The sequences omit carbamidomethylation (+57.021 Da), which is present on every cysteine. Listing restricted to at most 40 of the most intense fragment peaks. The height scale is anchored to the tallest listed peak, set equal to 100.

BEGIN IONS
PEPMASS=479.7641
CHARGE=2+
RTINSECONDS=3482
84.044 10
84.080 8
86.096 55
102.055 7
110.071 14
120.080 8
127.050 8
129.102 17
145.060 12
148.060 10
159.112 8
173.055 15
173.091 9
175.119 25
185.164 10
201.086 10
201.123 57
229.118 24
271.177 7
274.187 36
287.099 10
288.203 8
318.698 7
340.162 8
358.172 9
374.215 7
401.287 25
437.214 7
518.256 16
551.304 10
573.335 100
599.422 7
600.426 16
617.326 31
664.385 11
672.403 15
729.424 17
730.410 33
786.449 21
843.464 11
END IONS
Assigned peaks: {"y1 +R": 175.119, "y2 +V": 274.187, "y4 +ED": 518.256, "y5 +V": 617.326, "y6 +L": 730.410, "b2 +DL": 229.118, "a2": 201.123, "imm E-H2O": 84.044, "imm L/I": 86.096, "imm E": 102.055}
What it could be:
1. DLLVEDVR [0.99]
Precursor error: +0.6 ppm; Bonds covered: 5 of 7; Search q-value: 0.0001; From protein: Uncharacterized protein (TGME49_215710, S8EVP9); Location: 676-683; Order not shown by the fragments: D1-L2, E5-D6

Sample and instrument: In terms of species, the sample is from Toxoplasma gondii ME49. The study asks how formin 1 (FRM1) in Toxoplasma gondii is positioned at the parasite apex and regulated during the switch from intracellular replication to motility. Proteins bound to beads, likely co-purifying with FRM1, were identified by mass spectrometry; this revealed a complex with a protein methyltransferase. Conditions of this sample: strain: ME49; extract: in-gel tryptic digest. Proteolysis was carried out with trypsin. Analysis was carried out on Orbitrap Eclipse.